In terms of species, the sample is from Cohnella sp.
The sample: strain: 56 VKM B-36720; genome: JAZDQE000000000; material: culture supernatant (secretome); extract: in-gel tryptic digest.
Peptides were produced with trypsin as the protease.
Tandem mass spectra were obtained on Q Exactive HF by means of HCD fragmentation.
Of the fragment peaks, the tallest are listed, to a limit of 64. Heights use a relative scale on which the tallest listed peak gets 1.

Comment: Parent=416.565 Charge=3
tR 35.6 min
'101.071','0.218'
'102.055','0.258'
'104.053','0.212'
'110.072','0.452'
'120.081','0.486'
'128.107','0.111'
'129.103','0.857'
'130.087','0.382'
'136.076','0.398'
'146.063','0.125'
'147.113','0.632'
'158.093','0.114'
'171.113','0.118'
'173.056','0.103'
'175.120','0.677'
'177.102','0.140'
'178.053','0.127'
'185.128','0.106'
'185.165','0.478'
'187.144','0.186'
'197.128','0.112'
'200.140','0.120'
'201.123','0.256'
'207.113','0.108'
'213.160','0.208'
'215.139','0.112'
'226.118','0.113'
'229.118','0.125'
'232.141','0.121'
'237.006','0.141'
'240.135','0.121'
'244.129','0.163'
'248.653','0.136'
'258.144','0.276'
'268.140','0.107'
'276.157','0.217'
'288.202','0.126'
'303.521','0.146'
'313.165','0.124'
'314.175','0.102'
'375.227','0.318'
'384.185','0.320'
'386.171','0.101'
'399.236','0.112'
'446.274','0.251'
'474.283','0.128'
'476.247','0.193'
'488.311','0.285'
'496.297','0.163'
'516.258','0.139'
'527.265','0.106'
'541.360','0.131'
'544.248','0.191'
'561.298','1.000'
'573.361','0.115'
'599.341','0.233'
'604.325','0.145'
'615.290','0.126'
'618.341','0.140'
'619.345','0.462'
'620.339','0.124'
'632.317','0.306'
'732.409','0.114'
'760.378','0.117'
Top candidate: QRFEAQLVEK (prob. 0.99)
Modifications: none
Monoisotopic mass: 1246.6670 Da
Backbone bonds with an ion: 5 of 9
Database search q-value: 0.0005
Source protein: Lysine--tRNA ligase (lysS, A0ABT6TR65)
Position in protein: 440-449
Measured neutral mass: 1246.673 Da
Residues whose order the peaks leave open: Q1-A5
Assignments: 101.071 = a1 | 102.055 = immonium E | 120.081 = immonium F | 129.103 = y1-H2O | 130.087 = y1-NH3 | 147.113 = y1 | 258.144 = y2-H2O | 268.140 = b2-NH3 | 276.157 = y2 | 375.227 = y3 | 488.311 = y4 | 599.341 = y5-NH3 | 604.325 = a5 | 615.290 = b5-NH3 | 632.317 = b5 | 760.378 = b6